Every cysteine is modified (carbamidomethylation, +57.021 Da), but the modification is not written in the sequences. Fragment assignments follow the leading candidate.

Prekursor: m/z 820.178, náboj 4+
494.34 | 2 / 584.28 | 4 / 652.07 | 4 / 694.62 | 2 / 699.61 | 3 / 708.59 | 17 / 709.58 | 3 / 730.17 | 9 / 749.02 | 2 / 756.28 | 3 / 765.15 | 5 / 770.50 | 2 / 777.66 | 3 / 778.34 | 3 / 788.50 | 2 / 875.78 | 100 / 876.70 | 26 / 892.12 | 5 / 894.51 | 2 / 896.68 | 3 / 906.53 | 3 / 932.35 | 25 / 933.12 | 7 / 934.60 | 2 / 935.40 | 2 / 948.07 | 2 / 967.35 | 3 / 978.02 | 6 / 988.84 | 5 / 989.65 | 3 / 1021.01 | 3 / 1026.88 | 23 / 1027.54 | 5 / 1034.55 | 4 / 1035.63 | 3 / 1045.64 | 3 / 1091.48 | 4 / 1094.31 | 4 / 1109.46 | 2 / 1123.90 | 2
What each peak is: 875.78 (y15++); 932.35 (y16++); 1045.64 (y18++); 1094.31 (y19++); 730.17 (y19+++); 1026.88 (y27+++); 906.53 (b8); 1034.55 (b9); 1091.48 (b10); 708.59 (b13++)
First choice: VTFEKEGDQGPNIIPSDITFVVQEKPHPR, highly likely, 90%
Modified residues: none; Matched intensity: 61%; Protein's organism: Gallus gallus; Precursor neutral mass: 3276.683 Da

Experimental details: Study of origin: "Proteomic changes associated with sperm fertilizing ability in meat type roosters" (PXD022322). Taxon: Gallus gallus. Sample details: material: spermatozoa. Proteins were cut into peptides with trypsin. The data come from LTQ Orbitrap Velos. Expect fragment mass errors of up to 0.5 m/z.